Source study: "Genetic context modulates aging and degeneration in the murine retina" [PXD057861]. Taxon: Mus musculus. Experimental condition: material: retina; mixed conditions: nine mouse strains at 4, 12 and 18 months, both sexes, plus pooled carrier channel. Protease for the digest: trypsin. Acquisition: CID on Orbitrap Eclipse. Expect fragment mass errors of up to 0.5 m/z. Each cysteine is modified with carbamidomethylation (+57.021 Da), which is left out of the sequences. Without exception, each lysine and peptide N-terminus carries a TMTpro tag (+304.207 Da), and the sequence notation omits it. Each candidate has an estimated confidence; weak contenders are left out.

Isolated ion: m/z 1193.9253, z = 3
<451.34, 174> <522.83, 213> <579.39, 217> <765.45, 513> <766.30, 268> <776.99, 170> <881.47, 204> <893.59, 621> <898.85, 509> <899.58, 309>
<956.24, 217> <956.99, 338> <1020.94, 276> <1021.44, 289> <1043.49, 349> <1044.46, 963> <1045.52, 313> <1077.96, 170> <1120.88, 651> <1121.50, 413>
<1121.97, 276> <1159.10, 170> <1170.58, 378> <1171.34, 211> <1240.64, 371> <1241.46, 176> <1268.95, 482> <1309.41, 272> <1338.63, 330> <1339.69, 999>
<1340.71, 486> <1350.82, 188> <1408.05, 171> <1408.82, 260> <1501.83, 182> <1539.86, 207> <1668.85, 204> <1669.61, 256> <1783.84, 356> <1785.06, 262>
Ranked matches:
- SFVQN[Deamidated]YPVVSIEDPFDQDDWGAWQK (75%)
- SFVQ[Deamidated]NYPVVSIEDPFDQDDWGAWQK (20%)
Species: Mus musculus
Neutral mass: 3578.754 Da
Fragment ions for the leading candidate: 451.34 [y1]; 522.83 [b6++]; 579.39 [y2]; 765.45 [y3]; 776.99 [y10++]; 881.47 [b5]; 893.59 [y5]; 898.85 [y12++]; 956.24 [y13++]; 1021.44 [y14++]; 1044.46 [b6]; 1045.52 [b6 M+1]; 1077.96 [y15++]; 1120.88 [y16++]; 1170.58 [y17++]; 1240.64 [b8]; 1241.46 [b8 M+1]; 1268.95 [y19++]; 1309.41 [y8]; 1339.69 [b9]; 1340.71 [b9 M+1]; 1408.05 [b22++ or y21++]; 1539.86 [b11]; 1668.85 [b12]; 1783.84 [b13]